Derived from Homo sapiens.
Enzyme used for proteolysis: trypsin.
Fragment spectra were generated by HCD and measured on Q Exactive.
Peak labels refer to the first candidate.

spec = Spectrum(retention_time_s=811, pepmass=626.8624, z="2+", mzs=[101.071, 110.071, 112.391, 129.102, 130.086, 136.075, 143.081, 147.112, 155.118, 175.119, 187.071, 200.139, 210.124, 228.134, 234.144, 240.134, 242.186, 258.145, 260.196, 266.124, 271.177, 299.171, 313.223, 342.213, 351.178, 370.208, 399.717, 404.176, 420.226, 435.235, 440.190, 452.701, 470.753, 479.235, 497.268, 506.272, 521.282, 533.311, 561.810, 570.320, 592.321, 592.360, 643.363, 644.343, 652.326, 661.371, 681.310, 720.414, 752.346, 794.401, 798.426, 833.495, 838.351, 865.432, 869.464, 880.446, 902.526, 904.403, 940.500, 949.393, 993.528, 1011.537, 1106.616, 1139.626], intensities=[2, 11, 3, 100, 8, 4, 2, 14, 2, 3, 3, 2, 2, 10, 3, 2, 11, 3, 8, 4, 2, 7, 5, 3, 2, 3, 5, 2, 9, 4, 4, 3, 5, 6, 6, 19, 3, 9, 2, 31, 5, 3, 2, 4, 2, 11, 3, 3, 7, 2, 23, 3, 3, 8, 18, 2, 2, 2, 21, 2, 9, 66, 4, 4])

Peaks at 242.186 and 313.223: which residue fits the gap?
With a residue mass of 71.037, alanine (A) matches the gap of 71.037.

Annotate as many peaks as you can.
147.112  y1
260.196  y2
420.226  y3
533.311  y4
661.371  y5
798.426  y6
399.717  y6++
869.464  y7
435.235  y7++
940.500  y8
470.753  y8++
1011.537  y9
506.272  y9++
1139.626  y10
570.320  y10++
242.186  b2
313.223  b3
592.360  b6
720.414  b7
833.495  b8
993.528  b9
497.268  b9++
1106.616  b10
129.102  y1-H2O
130.086  y1-NH3
644.343  y5-NH3
561.810  y10-NH3++
143.081  internal-AA
200.139  internal-KA
266.124  internal-HQ
271.177  internal-KAA
342.213  internal-KAAA
351.178  internal-AAAH
101.071  immonium Q
110.071  immonium H

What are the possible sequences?
IKAAAHQLC[+57.0215]LK
Confidence: 99%

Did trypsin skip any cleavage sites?
1, located after K2.